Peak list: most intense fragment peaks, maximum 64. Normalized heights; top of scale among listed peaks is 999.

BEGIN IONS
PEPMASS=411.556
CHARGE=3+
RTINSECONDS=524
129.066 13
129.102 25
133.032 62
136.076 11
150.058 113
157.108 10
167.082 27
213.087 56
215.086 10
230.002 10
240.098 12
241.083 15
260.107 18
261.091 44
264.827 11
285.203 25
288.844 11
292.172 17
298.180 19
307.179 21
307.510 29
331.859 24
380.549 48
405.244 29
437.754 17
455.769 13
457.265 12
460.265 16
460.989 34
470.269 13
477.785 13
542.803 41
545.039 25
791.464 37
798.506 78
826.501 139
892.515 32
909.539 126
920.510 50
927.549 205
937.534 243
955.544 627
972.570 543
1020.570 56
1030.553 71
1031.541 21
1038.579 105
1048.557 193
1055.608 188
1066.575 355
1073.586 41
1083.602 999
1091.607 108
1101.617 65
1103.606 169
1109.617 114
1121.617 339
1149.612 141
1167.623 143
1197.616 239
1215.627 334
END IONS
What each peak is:
m/z 1083.602: b8
m/z 955.544: b7
m/z 1066.575: b8-NH3
m/z 937.534: b7-H2O
m/z 927.549: a7
m/z 1055.608: a8
m/z 826.501: b6
m/z 150.058: y1
m/z 798.506: a6
m/z 261.091: y2-NH3
m/z 405.244: b6-NH3++
m/z 285.203: b2
m/z 260.107: y2-H2O
First choice: RKRKQEEQM
Certainty: 99%
Elemental formula: C49H89N19O16S | Cleavages seen: 4 of 8 | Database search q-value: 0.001 | Organism: Homo sapiens | Measured neutral mass: 1231.646 Da | Residues whose order the peaks leave open: R1-K2, R3-E6

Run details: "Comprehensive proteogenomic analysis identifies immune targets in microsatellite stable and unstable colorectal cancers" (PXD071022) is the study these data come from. The sample was obtained from Homo sapiens. Conditions of this sample: material: primary tumor tissue (colon); clinical group: colorectal adenocarcinoma; extract: HLA class I peptides (W6/32 immunoprecipitation). There was no protease digestion in this experiment. What were the spectra measured on? Orbitrap Ascend.